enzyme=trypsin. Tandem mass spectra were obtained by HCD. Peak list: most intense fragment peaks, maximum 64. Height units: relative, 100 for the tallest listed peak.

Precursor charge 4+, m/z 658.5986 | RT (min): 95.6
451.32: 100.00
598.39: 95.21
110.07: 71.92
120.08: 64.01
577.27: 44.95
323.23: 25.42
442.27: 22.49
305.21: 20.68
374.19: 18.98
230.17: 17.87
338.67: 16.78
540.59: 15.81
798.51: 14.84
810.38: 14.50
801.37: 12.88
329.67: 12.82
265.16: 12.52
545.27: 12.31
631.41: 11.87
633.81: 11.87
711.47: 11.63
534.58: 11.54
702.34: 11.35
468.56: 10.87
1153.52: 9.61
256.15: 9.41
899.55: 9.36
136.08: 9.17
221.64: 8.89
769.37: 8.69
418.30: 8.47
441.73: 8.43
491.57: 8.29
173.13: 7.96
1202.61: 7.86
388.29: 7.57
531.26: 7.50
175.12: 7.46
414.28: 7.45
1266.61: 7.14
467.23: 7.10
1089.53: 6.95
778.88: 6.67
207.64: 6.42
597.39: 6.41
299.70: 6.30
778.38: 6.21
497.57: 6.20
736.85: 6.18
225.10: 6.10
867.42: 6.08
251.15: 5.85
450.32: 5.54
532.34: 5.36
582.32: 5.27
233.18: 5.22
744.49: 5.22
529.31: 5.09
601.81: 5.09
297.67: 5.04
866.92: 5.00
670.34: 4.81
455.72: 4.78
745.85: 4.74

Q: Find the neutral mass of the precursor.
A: It comes to 2630.365 Da, via (m/z − 1.00728) × 4.

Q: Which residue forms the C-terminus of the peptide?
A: It is lysine (K).

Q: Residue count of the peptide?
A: 17 residues in total.

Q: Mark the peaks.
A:
110.07 → imm. H
120.08 → imm. F
136.08 → imm. Y
221.64 → b1 2+
225.10 → HS internal
251.15 → LH internal
256.15 → b2-H2O 2+
265.16 → b2 2+
299.70 → y2 2+
305.21 → tag ion
329.67 → b3-H2O 2+
338.67 → b3 2+
374.19 → b4 2+
414.28 → a1
442.27 → b1
451.32 → y1
455.72 → b5 2+
467.23 → LHSE internal
468.56 → b9 3+
497.57 → b10 3+
529.31 → b2
540.59 → b11 3+
577.27 → b7 2+
598.39 → y2
633.81 → b8 2+
702.34 → b9 2+
711.47 → y3
736.85 → b10-H2O 2+
745.85 → b10 2+
798.51 → y4
801.37 → b11-H2O 2+
810.38 → b11 2+
866.92 → b12 2+
867.42 → b12 2+ isotope
899.55 → y5
1089.53 → b7-CH4SO
1153.52 → b7
1202.61 → b8-CH4SO
1266.61 → b8

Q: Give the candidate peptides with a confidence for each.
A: (tmtpro)-HSM(ox)AYQDLHSEITSLFK(tmtpro)
Confidence: 0.99

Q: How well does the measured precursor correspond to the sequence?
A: The error is -0.3 ppm, given a calculated m/z of 658.5988.

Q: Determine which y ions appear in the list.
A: y1, y2, y3, y4 and y5.